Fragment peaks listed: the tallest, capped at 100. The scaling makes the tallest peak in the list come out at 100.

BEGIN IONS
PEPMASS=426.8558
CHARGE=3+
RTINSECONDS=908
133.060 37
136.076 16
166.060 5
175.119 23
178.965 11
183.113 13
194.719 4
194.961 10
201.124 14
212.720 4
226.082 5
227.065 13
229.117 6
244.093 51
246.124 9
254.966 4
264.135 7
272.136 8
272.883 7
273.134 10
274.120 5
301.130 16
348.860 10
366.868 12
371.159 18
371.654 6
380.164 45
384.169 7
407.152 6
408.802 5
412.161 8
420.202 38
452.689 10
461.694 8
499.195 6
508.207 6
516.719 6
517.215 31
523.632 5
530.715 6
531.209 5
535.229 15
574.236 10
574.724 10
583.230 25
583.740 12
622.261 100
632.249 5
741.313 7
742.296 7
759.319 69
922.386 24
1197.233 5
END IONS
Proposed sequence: LDQYHSDMNR
Confidence: confident
Calculated mass: 1277.5459 Da; Mass error: -0.2 ppm; Share of listed intensity explained: 71%; Cleavages seen: 8 of 9; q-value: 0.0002; Observed mass: 1277.546 Da
Fragment assignments: {"622.261": "y5", "759.319": "y6", "244.093": "int(DQ)", "380.164": "y6++", "420.202": "y3", "517.215": "y4-H2O", "583.230": "y9++", "922.386": "y7", "175.119": "y1", "371.159": "y6-H2O++", "136.076": "imm Y", "301.130": "int(YH)", "535.229": "y4", "201.124": "a2", "452.689": "y7-H2O++", "574.724": "y9-NH3++", "273.134": "int(YH-CO)", "574.236": "y9-H2O++", "272.136": "y2-NH3", "461.694": "y7++", "742.296": "y6-NH3", "741.313": "y6-H2O", "516.719": "y8-H2O++", "229.117": "b2", "371.654": "y6-NH3++"}

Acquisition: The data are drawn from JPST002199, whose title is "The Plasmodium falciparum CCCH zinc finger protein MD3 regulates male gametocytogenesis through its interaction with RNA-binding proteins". Sample conditions: organism: Plasmodium falciparum. The proteins had been digested by trypsin. The method of fragmentation was HCD.